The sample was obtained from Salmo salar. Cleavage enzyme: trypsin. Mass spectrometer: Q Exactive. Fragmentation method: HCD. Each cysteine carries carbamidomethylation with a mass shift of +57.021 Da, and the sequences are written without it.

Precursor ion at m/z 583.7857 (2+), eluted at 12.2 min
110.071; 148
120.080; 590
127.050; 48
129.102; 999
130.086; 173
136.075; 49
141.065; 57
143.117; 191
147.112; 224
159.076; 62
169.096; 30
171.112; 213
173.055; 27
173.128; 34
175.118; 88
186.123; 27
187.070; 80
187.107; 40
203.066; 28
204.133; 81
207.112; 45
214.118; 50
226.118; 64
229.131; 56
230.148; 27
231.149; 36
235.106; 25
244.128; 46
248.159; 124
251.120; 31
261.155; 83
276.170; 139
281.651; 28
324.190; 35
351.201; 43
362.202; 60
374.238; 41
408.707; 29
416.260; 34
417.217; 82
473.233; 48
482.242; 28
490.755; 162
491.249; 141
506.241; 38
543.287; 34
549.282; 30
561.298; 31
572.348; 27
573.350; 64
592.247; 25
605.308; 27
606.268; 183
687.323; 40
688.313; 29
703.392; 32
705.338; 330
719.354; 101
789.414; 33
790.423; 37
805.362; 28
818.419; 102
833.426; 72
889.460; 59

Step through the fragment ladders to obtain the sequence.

At charge 2+, a precursor m/z of 583.7857 gives a neutral mass of 1165.557 Da.

In the y series, reading runs from the C-terminus and begins at water plus a proton (19.018):
y1 147.112: +128.094 = K
y2 248.159: +101.047 = T
y3 362.202: +114.043 = N
y4 491.249: +129.047 = E
y5 606.268: +115.019 = D
y6 705.338: +99.070 = V
y7 833.426: +128.088 = K
Difference between MH+ and the last y ion: 333.14 = a mass that would fit F + W

b-ion series, N-terminus onward, starting at 1.007 (a proton):
b 187.070: +186.063 = a mass that would fit W, or A + D, or E + G
b 561.298: +374.228 = unidentified residues
b 805.362: +244.064 = a mass that would fit D + E
From: last b ion; to: whole peptide (MH+ - H2O); difference: 343.19 = unidentified residues

Between the cleavages of b 187.070 and y 833.426, by the precursor mass: 147.08 = F

Result: {186.063}FKVDENTK, incomplete where a mass is shown.

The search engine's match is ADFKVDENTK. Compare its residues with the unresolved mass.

186.063 Da is AD, whose residues add up to 186.064.
The peptide's calculated mass is 1165.562 Da.

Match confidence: firm, 99%
Assigned peaks: y1-H2O at 129.102, immonium F at 120.080, y6 at 705.338, y1 at 147.112, y5 at 606.268, y1-NH3 at 130.086, y8++ at 490.755, y4 at 491.249, FK internal at 276.170, y2 at 248.159, y7++ at 417.217, b2 at 187.070, y7 at 833.426, a2 at 159.076, y3 at 362.202, y4-H2O at 473.233, y6-H2O at 687.323, b5-H2O at 543.287, b5 at 561.298, y6-NH3 at 688.313, y7-NH3++ at 408.707, b7 at 805.362, y8-NH3++ at 482.242, y2-H2O at 230.148